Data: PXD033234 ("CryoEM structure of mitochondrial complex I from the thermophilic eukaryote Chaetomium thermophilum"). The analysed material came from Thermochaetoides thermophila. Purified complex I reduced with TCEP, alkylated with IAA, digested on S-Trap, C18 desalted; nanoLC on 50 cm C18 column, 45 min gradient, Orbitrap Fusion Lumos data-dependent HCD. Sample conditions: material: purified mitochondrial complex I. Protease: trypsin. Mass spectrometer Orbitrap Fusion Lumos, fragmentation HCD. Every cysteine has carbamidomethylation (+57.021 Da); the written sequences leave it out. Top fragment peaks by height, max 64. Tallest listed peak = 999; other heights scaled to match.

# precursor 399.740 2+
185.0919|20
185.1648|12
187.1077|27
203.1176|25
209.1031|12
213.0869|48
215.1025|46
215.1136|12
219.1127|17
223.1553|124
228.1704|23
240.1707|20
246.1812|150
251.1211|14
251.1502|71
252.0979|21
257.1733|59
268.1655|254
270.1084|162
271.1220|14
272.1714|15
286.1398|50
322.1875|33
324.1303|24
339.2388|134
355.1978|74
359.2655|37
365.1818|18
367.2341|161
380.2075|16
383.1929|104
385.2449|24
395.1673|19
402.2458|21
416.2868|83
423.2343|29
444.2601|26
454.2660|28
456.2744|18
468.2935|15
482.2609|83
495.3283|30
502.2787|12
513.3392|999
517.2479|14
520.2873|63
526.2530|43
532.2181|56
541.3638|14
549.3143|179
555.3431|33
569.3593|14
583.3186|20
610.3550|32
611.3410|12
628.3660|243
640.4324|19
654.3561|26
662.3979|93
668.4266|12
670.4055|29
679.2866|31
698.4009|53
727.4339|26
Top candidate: AVDPGLVK
Est. probability: 0.99
Chemical formula: C36H63N9O11
Explained intensity: 63%
Backbone bonds with an ion: 6 of 7
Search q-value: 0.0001
Neutral mass: 797.465 Da
Residues whose order the peaks leave open: V7-K8
Fragment matches: 513.34 is y5, 268.17 is internal PGL, 628.37 is y6, 270.11 is internal DPG, 367.23 is internal PGLV, 246.18 is y2, 383.19 is b4, 416.29 is y4, 355.20 is a4, 257.17 is y5++, 286.14 is b3, 213.09 is internal DP, 215.10 is internal VD, 359.27 is y3, 610.36 is y6-H2O, 187.11 is internal VD-CO, 727.43 is y7, 228.17 is y2-H2O, 185.09 is internal DP-CO, 365.18 is b4-H2O, 611.34 is y6-NH3
Further peaks fit a co-eluting peptide: KFPAVADAHIK (3+, m/z 399.56): 444.26 is b4, 468.29 is y4, 583.32 is y5, 654.36 is y6